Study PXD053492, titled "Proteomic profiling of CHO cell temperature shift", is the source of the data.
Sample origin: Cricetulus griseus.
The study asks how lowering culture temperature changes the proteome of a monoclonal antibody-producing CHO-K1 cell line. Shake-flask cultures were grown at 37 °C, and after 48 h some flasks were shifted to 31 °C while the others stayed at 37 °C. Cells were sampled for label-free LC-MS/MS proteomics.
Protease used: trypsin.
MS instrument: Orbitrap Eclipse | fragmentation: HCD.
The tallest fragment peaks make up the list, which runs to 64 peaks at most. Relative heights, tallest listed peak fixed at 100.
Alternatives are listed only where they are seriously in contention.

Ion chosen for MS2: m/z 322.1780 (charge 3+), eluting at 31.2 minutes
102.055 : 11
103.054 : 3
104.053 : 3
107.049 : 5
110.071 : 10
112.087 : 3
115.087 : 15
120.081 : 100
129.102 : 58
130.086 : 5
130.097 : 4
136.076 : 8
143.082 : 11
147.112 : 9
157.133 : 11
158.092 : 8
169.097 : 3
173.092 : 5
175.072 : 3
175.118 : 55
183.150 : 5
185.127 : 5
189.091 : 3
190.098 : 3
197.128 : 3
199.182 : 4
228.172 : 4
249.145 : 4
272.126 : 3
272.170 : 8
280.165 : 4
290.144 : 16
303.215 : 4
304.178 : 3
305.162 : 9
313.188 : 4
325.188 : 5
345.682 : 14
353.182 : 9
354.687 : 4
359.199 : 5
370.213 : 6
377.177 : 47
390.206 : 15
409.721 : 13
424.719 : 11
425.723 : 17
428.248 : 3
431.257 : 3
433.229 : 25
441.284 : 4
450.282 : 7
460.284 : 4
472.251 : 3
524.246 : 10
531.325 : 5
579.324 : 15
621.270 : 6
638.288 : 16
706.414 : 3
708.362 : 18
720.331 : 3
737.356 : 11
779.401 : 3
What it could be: {"VKVNFSDR": "99%"}
Modifications: none
Molecular formula: C42H69N13O13
Monoisotopic mass: 963.5138 Da
Matched intensity: 46%
Bond coverage: 7 of 7
Precursor neutral mass: 963.512 Da
Peak identities: imm. R-NH3 = 112.087; imm. F = 120.081; y_1-NH3 = 158.092; y_1 = 175.118; y_3^2+ = 189.091; b_2 = 228.172; y_2 = 290.144; y_3 = 377.177; y_7-NH3^2+ = 424.719; y_7^2+ = 433.229; b_4 = 441.284; y_4 = 524.246; y_5 = 638.288; y_6-NH3 = 720.331; y_6 = 737.356